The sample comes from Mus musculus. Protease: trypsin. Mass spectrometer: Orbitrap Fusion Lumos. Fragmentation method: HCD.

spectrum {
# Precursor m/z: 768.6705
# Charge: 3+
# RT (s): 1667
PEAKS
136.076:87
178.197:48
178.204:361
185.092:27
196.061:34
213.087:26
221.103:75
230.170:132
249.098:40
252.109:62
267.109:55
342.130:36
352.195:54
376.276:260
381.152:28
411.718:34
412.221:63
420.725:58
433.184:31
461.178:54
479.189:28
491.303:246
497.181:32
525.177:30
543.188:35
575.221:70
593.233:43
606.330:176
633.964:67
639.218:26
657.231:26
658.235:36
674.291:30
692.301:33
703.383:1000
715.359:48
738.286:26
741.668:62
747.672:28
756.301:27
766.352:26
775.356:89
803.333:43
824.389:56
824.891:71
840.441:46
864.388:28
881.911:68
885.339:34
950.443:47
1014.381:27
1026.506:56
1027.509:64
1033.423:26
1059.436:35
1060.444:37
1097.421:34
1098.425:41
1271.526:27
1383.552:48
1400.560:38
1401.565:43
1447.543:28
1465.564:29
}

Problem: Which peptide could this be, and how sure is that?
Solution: EM[Oxidation]EHNVEETYGEHPDDK[TMT6plex]
P(correct): 0.95

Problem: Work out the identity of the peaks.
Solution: 136.076: Y immonium | 213.087: b2-CH4SO | 230.170: cleaved tag | 249.098: internal-EH-H2O | 252.109: internal-HN | 267.109: internal-EH | 342.130: b3-CH4SO | 352.195: y4 2+ | 376.276: y1 | 381.152: internal-EHN | 411.718: y5-H2O 2+ | 420.725: y5 2+ | 479.189: b4-CH4SO | 491.303: y2 | 525.177: b4-H2O | 543.188: b4 | 593.233: b5-CH4SO | 606.330: y3 | 639.218: b5-H2O | 657.231: b5 | 692.301: b6-CH4SO | 703.383: y4 | 738.286: b6-H2O | 756.301: b6 | 824.389: y12 2+ | 824.891: y12 2+ isotope | 840.441: y5 | 885.339: b7 | 1014.381: b8 | 1026.506: y7 | 1027.509: y7 isotope | 1097.421: b9-H2O | 1098.425: b9-H2O isotope | 1271.526: b11-CH4SO | 1400.560: b12-CH4SO | 1401.565: b12-CH4SO isotope | 1447.543: b12-NH3

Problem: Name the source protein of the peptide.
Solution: Golgi integral membrane protein 4 (Golim4, Q8BXA1), residues 595 to 611.

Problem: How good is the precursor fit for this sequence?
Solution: Since the calculated m/z is 768.6690, the error works out to +2.0 ppm.

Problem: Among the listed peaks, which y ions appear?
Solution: y1, y2, y3, y4, y5, y7 and y12.